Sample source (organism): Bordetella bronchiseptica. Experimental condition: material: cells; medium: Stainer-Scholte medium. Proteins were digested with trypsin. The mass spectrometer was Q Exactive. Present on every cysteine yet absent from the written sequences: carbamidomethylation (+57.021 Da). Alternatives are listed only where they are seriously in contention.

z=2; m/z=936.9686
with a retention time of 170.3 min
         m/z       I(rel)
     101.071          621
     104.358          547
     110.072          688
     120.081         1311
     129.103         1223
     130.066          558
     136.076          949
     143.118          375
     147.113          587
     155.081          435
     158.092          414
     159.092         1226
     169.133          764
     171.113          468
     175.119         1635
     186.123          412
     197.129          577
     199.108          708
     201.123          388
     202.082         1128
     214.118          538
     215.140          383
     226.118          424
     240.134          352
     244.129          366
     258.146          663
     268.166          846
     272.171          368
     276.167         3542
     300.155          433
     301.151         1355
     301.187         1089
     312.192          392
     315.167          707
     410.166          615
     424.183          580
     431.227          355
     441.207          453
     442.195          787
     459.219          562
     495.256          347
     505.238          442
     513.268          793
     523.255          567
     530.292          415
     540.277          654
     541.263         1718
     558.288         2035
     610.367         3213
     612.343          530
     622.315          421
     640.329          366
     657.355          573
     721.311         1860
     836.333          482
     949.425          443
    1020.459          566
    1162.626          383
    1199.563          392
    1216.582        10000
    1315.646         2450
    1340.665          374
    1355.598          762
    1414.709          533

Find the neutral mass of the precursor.
Take the m/z, subtract 1.00728, multiply what remains by 2, and you get 1871.923 Da.

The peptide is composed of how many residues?
Residue count: 18.

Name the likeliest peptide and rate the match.
SGLSNVVPVAIDSENDTR
Estimated confidence: confident

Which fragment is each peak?
internal GL-CO at 143.118, y1-NH3 at 158.092, internal VP-CO at 169.133, internal GL at 171.113, y1 at 175.119, internal NV-CO at 186.123, internal VP at 197.129, internal LS at 201.123, internal SN at 202.082, internal NV at 214.118, b3-H2O at 240.134, b3 at 258.146, internal PVA at 268.166, y2 at 276.167, internal AID at 300.155, internal SNV at 301.151, internal LSN at 315.167, a5 at 431.227, b5-H2O at 441.207, b5-NH3 at 442.195, b5 at 459.219, y4 at 505.238, a6 at 530.292, b6-H2O at 540.277, b6-NH3 at 541.263, b6 at 558.288, b7-NH3 at 640.329, b7 at 657.355, y6 at 721.311, y7 at 836.333, y8 at 949.425, y9 at 1020.459, y11-NH3 at 1199.563, y11 at 1216.582, y12 at 1315.646, y13 at 1414.709